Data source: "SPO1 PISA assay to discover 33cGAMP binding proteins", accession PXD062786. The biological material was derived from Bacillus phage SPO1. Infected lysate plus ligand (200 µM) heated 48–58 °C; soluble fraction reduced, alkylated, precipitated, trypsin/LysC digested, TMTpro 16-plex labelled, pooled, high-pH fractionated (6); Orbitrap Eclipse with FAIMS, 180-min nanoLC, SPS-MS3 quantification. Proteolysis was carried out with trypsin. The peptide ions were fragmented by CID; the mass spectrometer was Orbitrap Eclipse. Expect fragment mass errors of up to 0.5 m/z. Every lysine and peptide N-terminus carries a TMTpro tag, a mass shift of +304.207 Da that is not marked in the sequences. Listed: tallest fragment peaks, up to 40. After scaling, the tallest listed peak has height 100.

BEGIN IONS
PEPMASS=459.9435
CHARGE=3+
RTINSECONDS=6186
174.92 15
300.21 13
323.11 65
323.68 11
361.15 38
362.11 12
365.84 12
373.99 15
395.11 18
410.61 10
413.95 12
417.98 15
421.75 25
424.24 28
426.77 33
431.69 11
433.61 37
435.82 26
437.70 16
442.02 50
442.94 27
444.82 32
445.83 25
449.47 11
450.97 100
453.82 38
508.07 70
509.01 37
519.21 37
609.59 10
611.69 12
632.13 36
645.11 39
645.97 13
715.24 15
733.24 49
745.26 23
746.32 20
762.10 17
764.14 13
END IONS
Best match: LTITHFVSR (prob. 0.99)
Mods: only the fixed ones
Formula: C57[13C]7H105N15[15N]2O16
Theoretical neutral mass: 1376.8101 Da
Observed mass: 1376.809 Da
Stretches of unproven order: V7-S8
Peaks accounted for:
y4	508.07
y5++	323.11
b4	733.24
y5	645.11
y3	361.15
parent-H2O+++	453.82
b2	519.21
b3	632.13
b5-H2O++	426.77
b5++	435.82
y1	174.92
b1	417.98
y6++	373.99
b4-H2O	715.24
y5 isotope	645.97
y3 isotope	362.11